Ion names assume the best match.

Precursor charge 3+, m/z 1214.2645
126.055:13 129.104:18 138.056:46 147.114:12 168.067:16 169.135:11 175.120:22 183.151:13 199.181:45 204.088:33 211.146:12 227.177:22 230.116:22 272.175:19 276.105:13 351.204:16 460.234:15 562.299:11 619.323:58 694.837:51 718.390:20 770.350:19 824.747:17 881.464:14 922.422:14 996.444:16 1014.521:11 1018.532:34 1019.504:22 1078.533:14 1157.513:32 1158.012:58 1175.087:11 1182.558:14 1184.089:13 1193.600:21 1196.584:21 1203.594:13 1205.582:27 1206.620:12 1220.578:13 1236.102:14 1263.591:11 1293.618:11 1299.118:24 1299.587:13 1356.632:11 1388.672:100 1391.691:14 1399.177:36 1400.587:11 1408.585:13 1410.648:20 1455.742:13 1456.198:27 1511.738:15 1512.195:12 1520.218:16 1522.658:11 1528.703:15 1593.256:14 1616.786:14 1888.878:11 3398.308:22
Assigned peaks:
| m/z | ion |
|---|---|
| 129.104 | y1-H2O |
| 147.114 | y1 |
| 199.181 | a2 |
| 227.177 | b2 |
| 351.204 | y3 |
| 562.299 | y5 |
| 619.323 | y6 |
| 694.837 | y13(2+) |
| 718.390 | y7 |
| 881.464 | y8 |
| 1018.532 | y9 |
| 1220.578 | y11 |
| 1263.591 | y24(2+) |
| 1299.118 | y25(2+) |
| 1388.672 | y13 |
| 1399.177 | y27(2+) |
| 1511.738 | b28(2+) |
| 1593.256 | y30(2+) |
Possible identities:
#1 LITQM(+15.99)QLSLAESEASLGNTNIPASDHYVGPNGFK plus a sodium ion in place of a proton (+21.982 Da), site not determined (low)

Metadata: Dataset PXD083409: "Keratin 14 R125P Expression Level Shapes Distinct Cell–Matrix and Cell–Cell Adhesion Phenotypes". The sample originates from Homo sapiens. Experimental condition: material: integrin adhesion complexes from keratinocytes; time: 72 h culture; extract: DTBP-crosslinked integrin adhesion complex isolation, in-gel trypsin digestion. Digest: trypsin. For these measurements the instrument was Q Exactive HF.